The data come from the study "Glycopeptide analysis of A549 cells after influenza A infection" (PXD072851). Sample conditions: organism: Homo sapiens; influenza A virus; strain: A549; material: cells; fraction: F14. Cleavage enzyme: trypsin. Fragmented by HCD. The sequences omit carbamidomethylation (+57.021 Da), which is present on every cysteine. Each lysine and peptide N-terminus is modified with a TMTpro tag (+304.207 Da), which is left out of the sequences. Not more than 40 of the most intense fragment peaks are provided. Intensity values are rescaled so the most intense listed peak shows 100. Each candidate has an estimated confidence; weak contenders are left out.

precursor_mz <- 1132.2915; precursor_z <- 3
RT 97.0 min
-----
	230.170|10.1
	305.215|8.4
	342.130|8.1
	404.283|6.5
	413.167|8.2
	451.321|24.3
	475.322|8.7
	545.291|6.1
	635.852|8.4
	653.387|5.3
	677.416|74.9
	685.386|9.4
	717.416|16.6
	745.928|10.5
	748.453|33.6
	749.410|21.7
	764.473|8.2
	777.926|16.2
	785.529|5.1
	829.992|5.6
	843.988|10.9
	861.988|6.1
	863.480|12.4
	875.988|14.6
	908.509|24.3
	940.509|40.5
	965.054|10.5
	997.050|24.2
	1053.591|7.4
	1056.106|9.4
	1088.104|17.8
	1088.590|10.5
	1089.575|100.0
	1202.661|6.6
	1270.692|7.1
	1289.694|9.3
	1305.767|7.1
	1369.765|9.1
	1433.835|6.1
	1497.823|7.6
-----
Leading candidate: M[Oxidation]KEEQVQGPVELLSIPEDAPEK
Assignment confidence: 99%
PTMs: oxidation on M1
Chemical formula: C131[13C]21H251N29[15N]6O48S
Calculated mass: 3393.8523 Da
Precursor error: +0.1 ppm
Share of listed intensity explained: 77%
Bond coverage: 14 of 21
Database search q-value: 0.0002
Protein's organism: Homo sapiens
Measured neutral mass: 3393.853 Da
Order not shown by the fragments: M1-Q5, P9-V10, P16-E17, P20-E21
Fragment ions:
1089.575: y7+
677.416: y3+
940.509: b11++
748.453: y4+
451.321: y1+
997.050: b12++
749.410: b7++
1088.104: b14-H2O++
777.926: b8++
875.988: b10++
863.480: y5+
1088.590: b14-NH3++
685.386: b6++
1289.694: y9+
1369.765: b6+
305.215: tag ion
635.852: b5++
413.167: int(PEDA)
342.130: int(PED)
1497.823: b7+
1053.591: b13++
1305.767: b6-CH4SO+
1270.692: b5+
1202.661: y8+
545.291: y7++